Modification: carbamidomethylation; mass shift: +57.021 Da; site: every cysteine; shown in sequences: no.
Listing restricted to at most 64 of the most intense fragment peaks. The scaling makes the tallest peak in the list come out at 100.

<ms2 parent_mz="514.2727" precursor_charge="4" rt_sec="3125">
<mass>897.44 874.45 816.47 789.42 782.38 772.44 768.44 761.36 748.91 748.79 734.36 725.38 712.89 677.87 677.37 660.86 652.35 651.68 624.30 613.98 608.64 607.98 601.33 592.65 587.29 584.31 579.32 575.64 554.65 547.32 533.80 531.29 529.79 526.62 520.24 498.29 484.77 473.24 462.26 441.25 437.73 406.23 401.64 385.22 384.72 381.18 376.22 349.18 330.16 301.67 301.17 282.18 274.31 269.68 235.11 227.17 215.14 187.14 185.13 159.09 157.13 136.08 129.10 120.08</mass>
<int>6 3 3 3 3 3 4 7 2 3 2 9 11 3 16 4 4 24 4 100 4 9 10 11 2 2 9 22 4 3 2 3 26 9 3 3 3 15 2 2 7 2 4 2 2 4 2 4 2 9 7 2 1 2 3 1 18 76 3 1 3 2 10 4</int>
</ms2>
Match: TLDFKEYVIALHM(+15.99)TTAGK
Conf.: 99%
Modified residues: oxidation on M13
Monoisotopic mass: 2053.0554 Da
Observed mass: 2053.062 Da
Residues whose order the peaks leave open: M13-T14, T15-K18
Interpreted peaks: 376.22 y4; 624.30 y6; 761.36 y7; 381.18 y7++; 874.45 y8; 437.73 y8++; 473.24 y9++; 529.79 y10++; 579.32 y11++; 660.86 y12++; 725.38 y13++; 789.42 y14++; 526.62 y14+++; 575.64 y15+++; 613.98 y16+++; 651.68 y17+++; 215.14 b2; 330.16 b3; 734.36 b6; 897.44 b7; 129.10 y1-H2O; 349.18 y7-CH4SO++; 441.25 y9-CH4SO++; 547.32 y11-CH4SO++; 652.35 y12-NH3++; 187.14 a2; 157.13 int. IA-CO; 185.13 int. IA; 520.24 int. DFKE; 120.08 imm. F; 136.08 imm. Y

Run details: Sample species: Homo sapiens. Peptide fragmentation: HCD.